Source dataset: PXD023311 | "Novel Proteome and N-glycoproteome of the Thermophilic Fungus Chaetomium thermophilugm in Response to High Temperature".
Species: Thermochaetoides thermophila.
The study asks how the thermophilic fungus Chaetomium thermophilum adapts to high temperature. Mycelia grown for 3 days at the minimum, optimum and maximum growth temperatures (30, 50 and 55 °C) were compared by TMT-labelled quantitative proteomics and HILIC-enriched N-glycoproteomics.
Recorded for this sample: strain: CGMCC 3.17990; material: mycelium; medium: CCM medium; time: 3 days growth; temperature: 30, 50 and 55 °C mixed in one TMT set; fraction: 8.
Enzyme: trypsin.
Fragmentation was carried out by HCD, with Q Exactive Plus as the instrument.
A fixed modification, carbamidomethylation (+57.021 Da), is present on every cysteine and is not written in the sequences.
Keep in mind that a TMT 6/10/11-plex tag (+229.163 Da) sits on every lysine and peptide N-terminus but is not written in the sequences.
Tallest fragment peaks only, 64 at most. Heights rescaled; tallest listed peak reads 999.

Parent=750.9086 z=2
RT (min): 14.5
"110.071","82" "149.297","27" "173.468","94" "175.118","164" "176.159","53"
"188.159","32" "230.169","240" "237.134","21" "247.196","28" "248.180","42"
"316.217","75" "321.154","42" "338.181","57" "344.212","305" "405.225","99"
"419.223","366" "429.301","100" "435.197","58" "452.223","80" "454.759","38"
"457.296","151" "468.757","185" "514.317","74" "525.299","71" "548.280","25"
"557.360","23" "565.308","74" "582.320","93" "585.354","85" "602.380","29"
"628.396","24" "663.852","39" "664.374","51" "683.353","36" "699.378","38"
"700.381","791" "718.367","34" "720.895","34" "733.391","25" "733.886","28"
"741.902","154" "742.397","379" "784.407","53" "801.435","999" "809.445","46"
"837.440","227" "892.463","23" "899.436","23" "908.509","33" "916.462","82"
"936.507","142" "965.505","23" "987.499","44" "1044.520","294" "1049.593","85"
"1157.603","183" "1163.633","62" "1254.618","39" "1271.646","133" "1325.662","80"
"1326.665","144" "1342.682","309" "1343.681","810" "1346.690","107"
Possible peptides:
#1 NLGADHVINYR (confidence 99%)
Mass error: -1.4 ppm
Intensity explained: 73%
Bonds covered: 10 of 10
Protein: Alcohol dehydrogenase-like protein (CTHT_0049370, G0SB93)
Location: 209-219
Taxon: Chaetomium thermophilum
Observed mass: 1499.803 Da
What each peak is: {"175.12": "y1", "338.18": "y2", "452.22": "y3", "565.31": "y4", "664.37": "y5", "801.44": "y6", "916.46": "y7", "987.50": "y8", "1044.52": "y9", "1157.60": "y10", "344.21": "b1", "457.30": "b2", "514.32": "b3", "585.35": "b4", "700.38": "b5", "837.44": "b6", "419.22": "b6(2+)", "936.51": "b7", "468.76": "b7(2+)", "1049.59": "b8", "525.30": "b8(2+)", "1163.63": "b9", "582.32": "b9(2+)", "663.85": "b10(2+)", "321.15": "y2-NH3", "435.20": "y3-NH3", "548.28": "y4-NH3", "784.41": "y6-NH3", "899.44": "y7-NH3", "683.35": "b5-NH3", "316.22": "a1", "429.30": "a2", "557.36": "a4", "809.45": "a6", "908.51": "a7", "741.90": "prec-H2O(2+)", "742.40": "prec-NH3(2+)", "237.13": "int HV", "110.07": "imm(H)", "230.17": "cleaved tag"}